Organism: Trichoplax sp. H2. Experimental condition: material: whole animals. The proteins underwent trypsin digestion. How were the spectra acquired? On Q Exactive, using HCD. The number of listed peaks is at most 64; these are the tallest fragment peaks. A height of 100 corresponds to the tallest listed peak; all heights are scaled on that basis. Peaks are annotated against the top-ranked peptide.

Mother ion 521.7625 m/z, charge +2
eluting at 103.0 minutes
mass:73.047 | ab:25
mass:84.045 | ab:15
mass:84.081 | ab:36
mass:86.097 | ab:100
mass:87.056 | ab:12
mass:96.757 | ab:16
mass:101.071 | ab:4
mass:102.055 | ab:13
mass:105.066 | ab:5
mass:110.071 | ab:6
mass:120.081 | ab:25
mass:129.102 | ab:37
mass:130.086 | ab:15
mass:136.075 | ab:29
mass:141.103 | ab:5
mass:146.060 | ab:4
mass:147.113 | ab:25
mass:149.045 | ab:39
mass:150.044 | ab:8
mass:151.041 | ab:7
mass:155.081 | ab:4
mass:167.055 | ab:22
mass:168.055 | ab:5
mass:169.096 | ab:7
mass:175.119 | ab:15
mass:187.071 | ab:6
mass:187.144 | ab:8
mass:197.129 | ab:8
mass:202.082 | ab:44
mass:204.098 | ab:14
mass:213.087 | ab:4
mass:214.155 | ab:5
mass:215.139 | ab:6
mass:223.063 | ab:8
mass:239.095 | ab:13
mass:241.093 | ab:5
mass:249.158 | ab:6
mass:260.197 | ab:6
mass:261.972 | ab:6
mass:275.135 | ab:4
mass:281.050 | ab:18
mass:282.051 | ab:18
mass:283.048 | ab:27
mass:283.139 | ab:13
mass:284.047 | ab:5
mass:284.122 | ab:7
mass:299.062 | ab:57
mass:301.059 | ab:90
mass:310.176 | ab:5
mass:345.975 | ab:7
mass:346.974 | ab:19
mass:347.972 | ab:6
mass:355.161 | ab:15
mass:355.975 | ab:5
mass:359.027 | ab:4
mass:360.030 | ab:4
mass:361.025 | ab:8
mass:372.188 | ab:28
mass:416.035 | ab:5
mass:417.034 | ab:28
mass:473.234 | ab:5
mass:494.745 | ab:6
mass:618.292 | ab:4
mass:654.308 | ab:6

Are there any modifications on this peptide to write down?
The answer is no.

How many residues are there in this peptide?
It has 11 residues.

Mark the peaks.
* 204.098 = y2
* 275.135 = y3
* 473.234 = y5
* 202.082 = b2
* 372.188 = b4
* 187.071 = y2-NH3
* 355.161 = b4-NH3
* 654.308 = b7-NH3
* 283.139 = internal PAN
* 86.097 = L/I immonium
* 87.056 = N immonium

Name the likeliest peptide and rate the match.
SNIGPTTPANA, probability 0.99

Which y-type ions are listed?
y2, y3 and y5.